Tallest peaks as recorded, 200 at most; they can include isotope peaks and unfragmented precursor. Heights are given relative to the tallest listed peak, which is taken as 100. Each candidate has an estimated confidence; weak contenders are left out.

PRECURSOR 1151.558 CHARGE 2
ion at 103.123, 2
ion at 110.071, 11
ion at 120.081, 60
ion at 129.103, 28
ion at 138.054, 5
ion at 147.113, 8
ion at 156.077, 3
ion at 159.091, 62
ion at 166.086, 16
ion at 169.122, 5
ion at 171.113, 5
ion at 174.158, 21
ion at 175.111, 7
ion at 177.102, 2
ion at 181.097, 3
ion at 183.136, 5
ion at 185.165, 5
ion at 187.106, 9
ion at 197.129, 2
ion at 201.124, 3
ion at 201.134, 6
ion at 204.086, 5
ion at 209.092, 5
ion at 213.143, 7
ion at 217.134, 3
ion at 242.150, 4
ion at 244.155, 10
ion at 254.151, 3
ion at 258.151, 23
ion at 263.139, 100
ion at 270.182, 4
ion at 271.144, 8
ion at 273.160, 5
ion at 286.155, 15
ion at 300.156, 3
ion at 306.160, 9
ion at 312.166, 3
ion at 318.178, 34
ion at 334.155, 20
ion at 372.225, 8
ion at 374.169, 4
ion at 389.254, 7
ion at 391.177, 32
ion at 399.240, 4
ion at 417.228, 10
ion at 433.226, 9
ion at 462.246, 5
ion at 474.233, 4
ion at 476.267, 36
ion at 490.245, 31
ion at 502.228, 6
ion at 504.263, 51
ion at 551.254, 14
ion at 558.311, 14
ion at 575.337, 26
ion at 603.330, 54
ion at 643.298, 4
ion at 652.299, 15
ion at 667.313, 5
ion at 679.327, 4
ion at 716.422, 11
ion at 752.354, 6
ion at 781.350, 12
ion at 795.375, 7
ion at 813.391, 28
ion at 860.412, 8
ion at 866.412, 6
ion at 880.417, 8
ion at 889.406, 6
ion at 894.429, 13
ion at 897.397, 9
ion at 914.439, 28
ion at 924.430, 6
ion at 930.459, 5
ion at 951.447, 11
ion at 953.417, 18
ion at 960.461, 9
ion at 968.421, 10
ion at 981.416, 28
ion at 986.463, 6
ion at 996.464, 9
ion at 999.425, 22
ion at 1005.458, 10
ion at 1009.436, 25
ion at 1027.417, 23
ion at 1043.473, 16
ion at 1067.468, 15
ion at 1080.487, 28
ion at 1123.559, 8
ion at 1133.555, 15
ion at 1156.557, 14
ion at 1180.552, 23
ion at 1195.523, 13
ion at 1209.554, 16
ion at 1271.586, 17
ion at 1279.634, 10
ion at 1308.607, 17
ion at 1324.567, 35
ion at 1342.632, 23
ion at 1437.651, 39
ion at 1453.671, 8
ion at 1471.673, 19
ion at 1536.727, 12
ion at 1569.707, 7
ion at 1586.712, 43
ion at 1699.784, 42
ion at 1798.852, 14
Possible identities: {"LGFWVIDEADLETHGVQEPF": 0.99}
Mods: none | Cleavages seen: 14 of 19 | Observed mass: 2301.101 Da
Matched peaks: 166.086 y1 +F | 263.139 y2 +P | 813.391 y7 | 914.439 y8 +T | 1043.473 y9 +E | 1156.557 y10 +L | 1271.586 y11 +D | 1342.632 y12 +A | 1471.673 y13 +E | 1586.712 y14 +D | 1699.784 y15 +I | 1798.852 y16 +V | 171.113 b2 +LG | 318.178 b3 +F | 504.263 b4 +W | 603.330 b5 +V | 374.169 y3-H2O | 502.228 y4-H2O | 795.375 y7-H2O | 1453.671 y13-H2O | 476.267 a4 | 575.337 a5 | 286.155 internal WV | 300.156 internal ADL | 306.160 internal FW-CO | 334.155 internal FW | 391.177 internal GFW | 399.240 internal WVI | 433.226 internal FWV | 490.245 internal GFWV | 110.071 Imm-H | 120.081 Imm-F | 159.091 Imm-W

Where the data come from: Enzyme: trypsin.